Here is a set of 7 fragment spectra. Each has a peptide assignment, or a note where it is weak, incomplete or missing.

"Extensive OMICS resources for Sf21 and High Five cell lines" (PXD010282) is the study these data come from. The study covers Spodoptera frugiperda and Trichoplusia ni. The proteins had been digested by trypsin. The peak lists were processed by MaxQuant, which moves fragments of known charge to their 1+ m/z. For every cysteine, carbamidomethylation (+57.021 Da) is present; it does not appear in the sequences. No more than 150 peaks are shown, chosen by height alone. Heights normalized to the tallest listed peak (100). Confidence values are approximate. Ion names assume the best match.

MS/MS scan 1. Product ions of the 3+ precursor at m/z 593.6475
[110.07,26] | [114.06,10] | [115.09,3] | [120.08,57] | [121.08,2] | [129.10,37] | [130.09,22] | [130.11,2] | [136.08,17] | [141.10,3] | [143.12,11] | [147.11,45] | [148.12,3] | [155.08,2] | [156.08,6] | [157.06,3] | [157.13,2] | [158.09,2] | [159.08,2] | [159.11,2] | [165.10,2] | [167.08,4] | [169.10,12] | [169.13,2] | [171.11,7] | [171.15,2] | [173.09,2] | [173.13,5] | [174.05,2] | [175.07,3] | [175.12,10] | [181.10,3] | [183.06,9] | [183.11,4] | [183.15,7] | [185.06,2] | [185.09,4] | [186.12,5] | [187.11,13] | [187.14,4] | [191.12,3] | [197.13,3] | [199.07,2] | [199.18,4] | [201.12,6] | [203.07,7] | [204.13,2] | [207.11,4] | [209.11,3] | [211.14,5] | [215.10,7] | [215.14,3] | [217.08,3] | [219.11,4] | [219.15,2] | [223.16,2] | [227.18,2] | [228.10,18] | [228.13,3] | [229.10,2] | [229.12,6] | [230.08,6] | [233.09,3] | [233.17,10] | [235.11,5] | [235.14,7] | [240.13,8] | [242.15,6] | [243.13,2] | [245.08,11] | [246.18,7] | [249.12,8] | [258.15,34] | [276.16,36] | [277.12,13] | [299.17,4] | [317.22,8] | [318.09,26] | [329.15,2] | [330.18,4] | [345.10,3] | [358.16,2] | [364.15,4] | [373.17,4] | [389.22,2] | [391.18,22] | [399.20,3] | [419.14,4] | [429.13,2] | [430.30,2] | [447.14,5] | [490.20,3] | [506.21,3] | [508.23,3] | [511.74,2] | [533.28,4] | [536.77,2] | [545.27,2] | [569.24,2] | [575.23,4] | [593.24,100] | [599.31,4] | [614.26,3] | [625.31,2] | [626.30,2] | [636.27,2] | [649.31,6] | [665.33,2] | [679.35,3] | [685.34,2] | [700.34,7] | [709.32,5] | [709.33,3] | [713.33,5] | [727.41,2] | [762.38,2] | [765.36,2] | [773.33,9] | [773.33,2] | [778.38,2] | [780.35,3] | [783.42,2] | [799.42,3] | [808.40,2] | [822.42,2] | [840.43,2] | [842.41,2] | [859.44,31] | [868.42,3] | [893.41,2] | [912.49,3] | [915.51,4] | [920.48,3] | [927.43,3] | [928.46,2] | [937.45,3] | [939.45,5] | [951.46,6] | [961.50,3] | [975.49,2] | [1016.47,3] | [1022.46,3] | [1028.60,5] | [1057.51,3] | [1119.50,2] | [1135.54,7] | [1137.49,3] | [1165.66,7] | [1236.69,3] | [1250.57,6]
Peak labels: 147.11 [y1], 246.18 [y2], 317.22 [y3], 159.11 [y3^2+], 430.30 [y4], 915.51 [y8], 1028.60 [y9], 1165.66 [y10], 1236.69 [y11], 840.43 [y15^2+], 215.10 [b2], 129.10 [y1-H2O], 130.09 [y1-NH3], 808.40 [b15-NH3^2+], 187.11 [a2], 110.07 [imm H], 130.11 [y1-H2O isotope], 148.12 [y1 isotope]
Sequences that fit:
#1 VDN(deam)NVAHLQDELIAVK, probability 50%
#2 VDNN(deam)VAHLQDELIAVK, probability 40%

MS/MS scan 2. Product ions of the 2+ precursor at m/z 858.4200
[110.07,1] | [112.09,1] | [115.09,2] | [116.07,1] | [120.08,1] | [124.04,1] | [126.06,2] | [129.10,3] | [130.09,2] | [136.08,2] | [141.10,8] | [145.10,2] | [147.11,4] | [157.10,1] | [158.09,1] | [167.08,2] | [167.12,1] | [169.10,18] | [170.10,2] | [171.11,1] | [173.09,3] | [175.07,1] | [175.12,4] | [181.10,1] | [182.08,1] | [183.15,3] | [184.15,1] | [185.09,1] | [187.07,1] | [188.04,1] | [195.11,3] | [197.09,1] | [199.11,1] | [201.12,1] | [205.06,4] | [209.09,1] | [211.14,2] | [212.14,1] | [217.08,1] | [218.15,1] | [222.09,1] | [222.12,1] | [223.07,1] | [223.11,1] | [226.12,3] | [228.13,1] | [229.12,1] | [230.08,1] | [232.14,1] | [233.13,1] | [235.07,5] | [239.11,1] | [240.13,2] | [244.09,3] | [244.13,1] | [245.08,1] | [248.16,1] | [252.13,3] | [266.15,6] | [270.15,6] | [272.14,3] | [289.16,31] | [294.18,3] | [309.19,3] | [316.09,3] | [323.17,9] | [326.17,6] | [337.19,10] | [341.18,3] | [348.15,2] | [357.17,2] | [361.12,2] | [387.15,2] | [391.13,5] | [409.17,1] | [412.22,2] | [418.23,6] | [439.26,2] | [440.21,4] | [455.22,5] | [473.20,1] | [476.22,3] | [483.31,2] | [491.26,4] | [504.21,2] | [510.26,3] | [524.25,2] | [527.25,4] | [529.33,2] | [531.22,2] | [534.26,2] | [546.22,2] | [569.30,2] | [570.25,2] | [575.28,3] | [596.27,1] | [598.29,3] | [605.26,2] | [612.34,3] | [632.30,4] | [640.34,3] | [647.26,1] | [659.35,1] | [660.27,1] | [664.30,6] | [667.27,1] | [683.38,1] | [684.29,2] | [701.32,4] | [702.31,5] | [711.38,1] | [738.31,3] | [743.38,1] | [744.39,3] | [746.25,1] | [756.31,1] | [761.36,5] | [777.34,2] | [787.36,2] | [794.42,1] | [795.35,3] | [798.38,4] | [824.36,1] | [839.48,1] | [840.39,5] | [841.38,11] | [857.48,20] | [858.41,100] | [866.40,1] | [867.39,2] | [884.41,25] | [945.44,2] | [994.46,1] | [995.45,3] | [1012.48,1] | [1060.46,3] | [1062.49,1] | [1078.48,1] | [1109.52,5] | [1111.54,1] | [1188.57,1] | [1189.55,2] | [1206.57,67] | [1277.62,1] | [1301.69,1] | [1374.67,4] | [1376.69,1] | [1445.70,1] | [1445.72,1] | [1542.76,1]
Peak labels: 147.11 [y1], 575.28 [y5], 787.36 [y7], 884.41 [y8], 1012.48 [y9], 1109.52 [y10], 1206.57 [y11], 1277.62 [y12], 1374.67 [y13], 1445.70 [y14], 1542.76 [y15], 173.09 [b2], 270.15 [b3], 341.18 [b4], 129.10 [y1-H2O], 130.09 [y1-NH3], 244.13 [y2-H2O], 866.40 [y8-H2O], 867.39 [y8-NH3], 994.46 [y9-H2O], 995.45 [y9-NH3], 1188.57 [y11-H2O], 1189.55 [y11-NH3], 252.13 [b3-H2O], 323.17 [b4-H2O], 491.26 [b6-H2O], 145.10 [a2], 240.13 [int(APA)], 266.15 [int(PAP)], 337.19 [int(APAP)], 632.30 [int(PPQPPD)]
Sequences that fit:
#1 TAPAPAPPQPPDNAQDK as its M+1 isotope, probability 90%
Elemental formula: C74H115N21O26

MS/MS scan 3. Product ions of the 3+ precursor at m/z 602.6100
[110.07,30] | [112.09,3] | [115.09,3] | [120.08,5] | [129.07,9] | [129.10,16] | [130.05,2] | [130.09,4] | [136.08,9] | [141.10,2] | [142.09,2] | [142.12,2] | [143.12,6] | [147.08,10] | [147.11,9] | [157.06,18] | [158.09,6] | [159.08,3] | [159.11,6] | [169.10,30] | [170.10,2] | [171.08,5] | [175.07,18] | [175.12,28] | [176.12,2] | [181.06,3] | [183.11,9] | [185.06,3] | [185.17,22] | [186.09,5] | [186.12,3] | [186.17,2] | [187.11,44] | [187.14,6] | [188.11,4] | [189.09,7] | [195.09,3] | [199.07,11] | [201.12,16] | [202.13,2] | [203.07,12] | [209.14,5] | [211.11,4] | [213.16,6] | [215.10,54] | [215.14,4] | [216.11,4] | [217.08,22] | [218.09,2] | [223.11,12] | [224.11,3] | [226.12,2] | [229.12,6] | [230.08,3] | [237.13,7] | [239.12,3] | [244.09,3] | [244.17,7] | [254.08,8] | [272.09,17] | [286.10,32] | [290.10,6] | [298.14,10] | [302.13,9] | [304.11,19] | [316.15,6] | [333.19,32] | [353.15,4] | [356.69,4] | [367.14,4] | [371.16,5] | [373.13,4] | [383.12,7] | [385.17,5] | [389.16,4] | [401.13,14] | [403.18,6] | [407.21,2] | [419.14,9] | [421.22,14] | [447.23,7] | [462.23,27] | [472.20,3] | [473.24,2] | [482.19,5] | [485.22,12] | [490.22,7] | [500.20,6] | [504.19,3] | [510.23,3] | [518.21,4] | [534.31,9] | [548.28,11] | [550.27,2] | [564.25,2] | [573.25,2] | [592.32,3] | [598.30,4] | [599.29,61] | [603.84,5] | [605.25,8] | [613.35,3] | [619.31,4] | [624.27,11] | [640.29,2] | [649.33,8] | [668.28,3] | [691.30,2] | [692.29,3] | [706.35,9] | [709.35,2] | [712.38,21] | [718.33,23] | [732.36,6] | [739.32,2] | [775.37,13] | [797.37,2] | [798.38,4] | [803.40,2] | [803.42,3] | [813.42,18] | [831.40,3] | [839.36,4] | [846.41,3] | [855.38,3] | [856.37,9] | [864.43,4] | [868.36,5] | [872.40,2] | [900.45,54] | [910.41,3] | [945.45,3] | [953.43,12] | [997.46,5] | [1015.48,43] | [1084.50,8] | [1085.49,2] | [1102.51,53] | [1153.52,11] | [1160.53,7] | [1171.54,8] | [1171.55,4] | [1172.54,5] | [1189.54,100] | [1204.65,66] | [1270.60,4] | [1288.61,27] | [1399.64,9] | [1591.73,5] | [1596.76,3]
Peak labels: 175.12 [y1], 333.19 [y3], 462.23 [y4], 599.29 [y5], 712.38 [y6], 356.69 [y6^2+], 813.42 [y7], 407.21 [y7^2+], 900.45 [y8], 1015.48 [y9], 1102.51 [y10], 1189.54 [y11], 1288.61 [y12], 1591.73 [y15], 215.10 [b2], 302.13 [b3], 389.16 [b4], 518.21 [b5], 158.09 [y1-NH3], 223.11 [y4-NH3^2+], 997.46 [y9-H2O], 1084.50 [y10-H2O], 1085.49 [y10-NH3], 1171.54 [y11-H2O], 1270.60 [y12-H2O], 1399.64 [y13-H2O], 371.16 [b4-H2O], 500.20 [b5-H2O], 187.11 [a2], 147.08 [int(SS-CO)], 157.06 [int(SS-H2O)], 159.08 [int(GT)], 171.08 [int(ST-H2O)], 175.07 [int(SS)], 185.06 [int(DS-H2O)], 187.14 [int(TL-CO)], 189.09 [int(ST)], 199.07 [int(SE-H2O)], 201.12 [int(EV-CO)], 203.07 [int(DS)], 211.11 [int(EV-H2O)], 215.14 [int(TL)], 217.08 [int(SE)], 229.12 [int(EV)], 272.09 [int(DSS-H2O)], 286.10 [int(SSE-H2O)], 290.10 [int(DSS)], 298.14 [int(SEV-H2O)], 304.11 [int(SSE)], 316.15 [int(SEV)], 403.18 [int(SSEV)], 419.14 [int(DSSE)], 110.07 [imm H], 112.09 [imm R-NH3], 176.12 [y1 isotope], 188.11 [a2 isotope], 202.13 [int(EV-CO) isotope], 216.11 [b2 isotope], 218.09 [int(SE) isotope], 1172.54 [y11-H2O isotope]
Sequences that fit:
#1 VDSSEVSSN(deam)STLHEGTR, probability 99%
Elemental formula: C71H116N22O33; Protein's organism: Spodoptera frugiperda

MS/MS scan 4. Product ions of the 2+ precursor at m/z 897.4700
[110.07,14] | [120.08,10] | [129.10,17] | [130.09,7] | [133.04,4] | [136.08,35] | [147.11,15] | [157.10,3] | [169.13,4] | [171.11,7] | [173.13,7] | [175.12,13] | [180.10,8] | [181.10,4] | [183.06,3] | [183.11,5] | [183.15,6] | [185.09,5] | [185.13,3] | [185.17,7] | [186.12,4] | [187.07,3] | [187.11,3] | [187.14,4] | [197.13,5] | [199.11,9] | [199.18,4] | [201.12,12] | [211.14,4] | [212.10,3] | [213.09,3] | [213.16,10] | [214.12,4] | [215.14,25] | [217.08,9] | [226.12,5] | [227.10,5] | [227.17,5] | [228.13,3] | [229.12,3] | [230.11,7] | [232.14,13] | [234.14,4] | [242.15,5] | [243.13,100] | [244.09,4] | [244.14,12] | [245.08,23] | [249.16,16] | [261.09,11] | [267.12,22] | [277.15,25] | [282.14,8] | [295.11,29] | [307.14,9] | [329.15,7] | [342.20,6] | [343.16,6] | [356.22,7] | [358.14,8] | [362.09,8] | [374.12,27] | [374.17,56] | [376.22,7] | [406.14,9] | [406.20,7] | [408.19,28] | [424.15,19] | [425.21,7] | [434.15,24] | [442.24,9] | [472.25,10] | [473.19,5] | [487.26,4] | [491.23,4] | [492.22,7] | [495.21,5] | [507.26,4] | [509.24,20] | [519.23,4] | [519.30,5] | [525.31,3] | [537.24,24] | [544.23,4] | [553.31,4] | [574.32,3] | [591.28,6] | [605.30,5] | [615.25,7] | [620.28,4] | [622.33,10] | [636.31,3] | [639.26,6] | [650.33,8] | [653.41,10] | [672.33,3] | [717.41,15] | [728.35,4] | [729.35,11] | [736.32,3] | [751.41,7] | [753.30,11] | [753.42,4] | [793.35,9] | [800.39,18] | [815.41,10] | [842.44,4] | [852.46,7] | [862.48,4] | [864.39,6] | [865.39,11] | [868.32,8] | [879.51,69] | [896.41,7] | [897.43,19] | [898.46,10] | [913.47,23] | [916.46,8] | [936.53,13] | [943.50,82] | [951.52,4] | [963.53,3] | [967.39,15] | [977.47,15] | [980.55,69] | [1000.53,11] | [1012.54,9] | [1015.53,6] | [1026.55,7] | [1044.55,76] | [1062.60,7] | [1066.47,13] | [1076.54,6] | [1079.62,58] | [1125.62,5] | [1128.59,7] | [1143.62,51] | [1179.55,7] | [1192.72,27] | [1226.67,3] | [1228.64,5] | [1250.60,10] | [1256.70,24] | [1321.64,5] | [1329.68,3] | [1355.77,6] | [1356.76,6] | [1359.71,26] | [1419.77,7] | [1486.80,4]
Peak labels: 147.11 [y1], 717.41 [y6], 943.50 [y8], 472.25 [y8^2+], 1044.55 [y9], 1143.62 [y10], 1256.70 [y11], 1419.77 [y12], 243.13 [b2], 374.17 [b3], 537.24 [b4], 650.33 [b5], 1076.54 [b9], 129.10 [y1-H2O], 130.09 [y1-NH3], 653.41 [y6-CH4SO], 879.51 [y8-CH4SO], 980.55 [y9-CH4SO], 1026.55 [y9-H2O], 1079.62 [y10-CH4SO], 1355.77 [y12-CH4SO], 519.23 [b4-H2O], 1228.64 [b11-H2O], 815.41 [b14-NH3^2+], 215.14 [a2], 509.24 [a4], 622.33 [a5], 376.22 [int(YLV)], 406.14 [int(EMY-H2O)], 408.19 [int(MYL)], 424.15 [int(EMY)], 507.26 [int(MYLV)], 553.31 [int(PEGLR)], 136.08 [imm Y], 244.14 [b2 isotope], 1356.76 [y12-CH4SO isotope]
Sequences that fit:
#1 LEMYLVTPEGLRPM(ox)K as its M+1 isotope, probability 95%
Elemental formula: C80H133N19O23S2

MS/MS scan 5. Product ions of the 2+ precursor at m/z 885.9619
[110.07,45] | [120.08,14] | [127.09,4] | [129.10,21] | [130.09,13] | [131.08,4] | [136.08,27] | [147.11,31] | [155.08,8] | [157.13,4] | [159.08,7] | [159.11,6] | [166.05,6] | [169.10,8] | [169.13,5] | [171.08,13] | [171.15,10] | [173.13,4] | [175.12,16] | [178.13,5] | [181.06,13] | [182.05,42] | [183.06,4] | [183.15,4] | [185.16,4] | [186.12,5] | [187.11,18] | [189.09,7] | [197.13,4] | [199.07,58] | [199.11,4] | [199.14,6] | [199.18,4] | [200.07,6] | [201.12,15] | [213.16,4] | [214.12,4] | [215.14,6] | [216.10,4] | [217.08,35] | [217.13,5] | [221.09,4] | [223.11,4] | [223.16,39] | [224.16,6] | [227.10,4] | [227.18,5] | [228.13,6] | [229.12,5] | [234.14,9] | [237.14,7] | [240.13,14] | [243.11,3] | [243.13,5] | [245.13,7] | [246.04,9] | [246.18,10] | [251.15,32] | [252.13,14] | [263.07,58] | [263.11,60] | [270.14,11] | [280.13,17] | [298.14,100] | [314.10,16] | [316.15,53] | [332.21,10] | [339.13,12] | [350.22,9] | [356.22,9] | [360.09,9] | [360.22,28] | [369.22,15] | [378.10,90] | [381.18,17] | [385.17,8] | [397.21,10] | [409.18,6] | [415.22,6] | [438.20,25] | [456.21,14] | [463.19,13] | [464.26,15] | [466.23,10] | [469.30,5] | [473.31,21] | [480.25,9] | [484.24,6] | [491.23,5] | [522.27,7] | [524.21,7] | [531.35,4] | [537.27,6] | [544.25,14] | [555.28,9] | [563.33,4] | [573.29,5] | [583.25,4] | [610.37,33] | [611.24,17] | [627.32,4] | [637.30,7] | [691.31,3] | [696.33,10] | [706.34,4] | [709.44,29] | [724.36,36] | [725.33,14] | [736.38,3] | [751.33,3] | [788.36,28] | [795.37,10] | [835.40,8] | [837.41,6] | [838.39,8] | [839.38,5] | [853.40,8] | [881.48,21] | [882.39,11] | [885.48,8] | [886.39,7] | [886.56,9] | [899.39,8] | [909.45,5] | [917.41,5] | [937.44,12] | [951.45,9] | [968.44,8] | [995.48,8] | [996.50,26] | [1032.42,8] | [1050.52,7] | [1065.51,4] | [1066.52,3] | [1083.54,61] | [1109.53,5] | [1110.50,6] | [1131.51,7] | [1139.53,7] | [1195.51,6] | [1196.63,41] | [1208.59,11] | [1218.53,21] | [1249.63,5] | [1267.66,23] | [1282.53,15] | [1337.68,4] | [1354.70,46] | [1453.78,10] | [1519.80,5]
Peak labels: 147.11 [y1], 246.18 [y2], 360.22 [y3], 473.31 [y4], 610.37 [y5], 709.44 [y6], 881.48 [y8], 1083.54 [y10], 1196.63 [y11], 1267.66 [y12], 1354.70 [y13], 217.08 [b2], 316.15 [b3], 415.22 [b4], 573.29 [b6], 129.10 [y1-H2O], 130.09 [y1-NH3], 199.07 [b2-H2O], 298.14 [b3-H2O], 397.21 [b4-H2O], 484.24 [b5-H2O], 555.28 [b6-H2O], 189.09 [a2], 350.22 [int(VHI)], 464.26 [int(VHIN)], 110.07 [imm H]
Sequences that fit:
#1 ESVVSALSDGDVHINVK as its M+2 isotope, probability 99%
Elemental formula: C75H125N21O28; Protein's organism: Spodoptera frugiperda

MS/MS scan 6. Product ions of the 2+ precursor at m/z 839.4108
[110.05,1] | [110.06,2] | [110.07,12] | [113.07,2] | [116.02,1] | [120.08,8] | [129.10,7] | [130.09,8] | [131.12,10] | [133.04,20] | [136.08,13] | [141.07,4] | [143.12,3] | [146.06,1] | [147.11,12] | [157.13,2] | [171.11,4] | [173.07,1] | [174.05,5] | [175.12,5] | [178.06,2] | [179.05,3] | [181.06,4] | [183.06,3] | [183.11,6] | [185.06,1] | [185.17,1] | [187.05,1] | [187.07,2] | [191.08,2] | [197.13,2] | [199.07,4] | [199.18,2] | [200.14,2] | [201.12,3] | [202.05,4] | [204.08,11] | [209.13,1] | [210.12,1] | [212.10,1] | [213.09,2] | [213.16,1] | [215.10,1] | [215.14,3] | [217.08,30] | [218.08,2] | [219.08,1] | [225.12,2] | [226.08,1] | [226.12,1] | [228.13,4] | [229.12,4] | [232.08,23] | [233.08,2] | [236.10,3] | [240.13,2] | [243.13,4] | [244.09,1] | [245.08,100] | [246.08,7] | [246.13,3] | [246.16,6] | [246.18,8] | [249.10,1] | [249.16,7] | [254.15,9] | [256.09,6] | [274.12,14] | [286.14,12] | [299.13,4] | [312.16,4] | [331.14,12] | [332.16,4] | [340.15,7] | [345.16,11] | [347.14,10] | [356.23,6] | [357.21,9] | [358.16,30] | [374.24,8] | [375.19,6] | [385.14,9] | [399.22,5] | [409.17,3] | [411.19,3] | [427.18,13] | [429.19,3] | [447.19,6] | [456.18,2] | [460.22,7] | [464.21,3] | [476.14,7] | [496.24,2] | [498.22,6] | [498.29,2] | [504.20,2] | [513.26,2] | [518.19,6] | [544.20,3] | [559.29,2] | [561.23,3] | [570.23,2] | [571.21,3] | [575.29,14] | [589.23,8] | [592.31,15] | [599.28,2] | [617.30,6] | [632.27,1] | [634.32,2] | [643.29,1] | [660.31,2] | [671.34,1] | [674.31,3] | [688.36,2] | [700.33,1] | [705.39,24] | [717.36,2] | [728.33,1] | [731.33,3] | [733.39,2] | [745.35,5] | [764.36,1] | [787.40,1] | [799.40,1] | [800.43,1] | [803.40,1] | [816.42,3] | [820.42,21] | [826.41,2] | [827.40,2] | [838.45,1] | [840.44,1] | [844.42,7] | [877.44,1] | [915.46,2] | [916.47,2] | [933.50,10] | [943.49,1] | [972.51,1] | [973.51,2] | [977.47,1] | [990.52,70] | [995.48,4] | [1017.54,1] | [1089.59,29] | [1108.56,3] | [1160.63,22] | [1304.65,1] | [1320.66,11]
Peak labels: 147.11 [y1], 246.18 [y2], 374.24 [y3], 592.31 [y4], 705.39 [y5], 820.42 [y6], 933.50 [y7], 990.52 [y8], 1089.59 [y9], 1160.63 [y10], 1320.66 [y11], 245.08 [b2], 358.16 [b3], 518.19 [b4], 589.23 [b5], 129.10 [y1-H2O], 130.09 [y1-NH3], 356.23 [y3-H2O], 357.21 [y3-NH3], 575.29 [y4-NH3], 803.40 [y6-NH3], 916.47 [y7-NH3], 972.51 [y8-H2O], 340.15 [b3-H2O], 571.21 [b5-H2O], 217.08 [a2], 561.23 [a5], 143.12 [int(AV-CO)], 171.11 [int(AV)], 200.14 [int(QV-CO)], 201.12 [int(LD-CO)], 204.08 [int(CA-CO)], 215.14 [int(EL-CO)], 225.12 [int(EL-H2O)], 228.13 [int(QV)], 229.12 [int(LD)], 232.08 [int(CA)], 243.13 [int(EL)], 246.13 [int(LC-CO)], 274.12 [int(LC)], 286.14 [int(GLD)], 331.14 [int(CAV)], 332.16 [int(LW(diox))], 345.16 [int(LCA)], 347.14 [int(W(diox)Q)], 399.22 [int(GLDL)], 447.19 [int(DLW(diox))], 460.22 [int(LW(diox)Q)], 559.29 [int(LW(diox)QV)], 133.04 [imm C(cam)], 218.08 [a2 isotope], 233.08 [int(CA) isotope], 246.08 [b2 isotope]
Sequences that fit:
#1 DELCAVGLDLW(diox)QVK, probability 90%
Elemental formula: C73H116N18O25S; Protein's organism: Spodoptera frugiperda

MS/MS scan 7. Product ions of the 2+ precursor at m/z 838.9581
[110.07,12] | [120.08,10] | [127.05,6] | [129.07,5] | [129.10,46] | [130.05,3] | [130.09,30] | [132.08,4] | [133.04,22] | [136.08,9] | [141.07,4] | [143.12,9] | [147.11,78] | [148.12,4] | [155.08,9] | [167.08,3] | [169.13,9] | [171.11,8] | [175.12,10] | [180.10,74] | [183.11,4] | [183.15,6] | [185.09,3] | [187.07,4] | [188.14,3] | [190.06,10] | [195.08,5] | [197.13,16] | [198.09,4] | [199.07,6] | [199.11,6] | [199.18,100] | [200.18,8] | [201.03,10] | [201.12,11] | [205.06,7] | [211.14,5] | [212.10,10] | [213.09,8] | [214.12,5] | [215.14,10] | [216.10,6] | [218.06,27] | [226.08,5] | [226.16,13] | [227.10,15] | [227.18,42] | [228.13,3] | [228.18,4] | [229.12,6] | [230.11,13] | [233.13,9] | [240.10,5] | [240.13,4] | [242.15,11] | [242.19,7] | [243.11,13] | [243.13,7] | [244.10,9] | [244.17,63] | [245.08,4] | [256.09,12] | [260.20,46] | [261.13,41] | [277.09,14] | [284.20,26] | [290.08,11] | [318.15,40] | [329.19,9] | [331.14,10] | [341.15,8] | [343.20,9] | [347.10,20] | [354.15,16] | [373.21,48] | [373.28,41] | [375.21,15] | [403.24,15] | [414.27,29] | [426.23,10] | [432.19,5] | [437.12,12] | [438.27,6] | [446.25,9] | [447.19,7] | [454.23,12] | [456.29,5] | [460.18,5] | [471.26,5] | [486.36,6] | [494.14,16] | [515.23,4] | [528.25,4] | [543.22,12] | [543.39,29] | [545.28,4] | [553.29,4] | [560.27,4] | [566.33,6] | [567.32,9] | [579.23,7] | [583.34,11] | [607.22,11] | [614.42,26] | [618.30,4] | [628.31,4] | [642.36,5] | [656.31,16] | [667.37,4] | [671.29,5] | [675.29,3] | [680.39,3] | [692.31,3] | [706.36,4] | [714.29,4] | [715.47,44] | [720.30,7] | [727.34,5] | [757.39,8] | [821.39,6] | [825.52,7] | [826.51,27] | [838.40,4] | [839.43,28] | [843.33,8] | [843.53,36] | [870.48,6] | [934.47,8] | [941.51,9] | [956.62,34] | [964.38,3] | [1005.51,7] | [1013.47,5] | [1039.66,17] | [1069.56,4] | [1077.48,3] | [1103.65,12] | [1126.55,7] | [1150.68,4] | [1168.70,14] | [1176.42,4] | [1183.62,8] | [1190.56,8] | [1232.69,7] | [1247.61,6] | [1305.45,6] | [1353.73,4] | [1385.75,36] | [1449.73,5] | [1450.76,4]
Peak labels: 147.11 [y1], 260.20 [y2], 373.28 [y3], 486.36 [y4], 543.39 [y5], 614.42 [y6], 715.47 [y7], 843.53 [y8], 956.62 [y9], 1103.65 [y10], 1232.69 [y11], 1449.73 [y13], 227.18 [b2], 284.20 [b3], 1190.56 [b11], 129.10 [y1-H2O], 130.09 [y1-NH3], 242.19 [y2-H2O], 825.52 [y8-H2O], 826.51 [y8-NH3], 1039.66 [y10-CH4SO], 1168.70 [y11-CH4SO], 1385.75 [y13-CH4SO], 656.31 [b6-CH4SO], 1126.55 [b11-CH4SO], 199.18 [a2], 212.10 [int(TAG-H2O)], 230.11 [int(TAG)], 242.15 [int(AGI)], 331.14 [int(LGC)], 343.20 [int(IQT)], 347.10 [int(GCE)], 437.12 [int(CEM(ox))], 494.14 [int(GCEM(ox))], 133.04 [imm C(cam)], 148.12 [y1 isotope], 200.18 [a2 isotope], 228.18 [b2 isotope]
Sequences that fit:
#1 ILGCEM(ox)IQTAGILLK as its M+1 isotope, probability 99%
Elemental formula: C73H130N18O22S2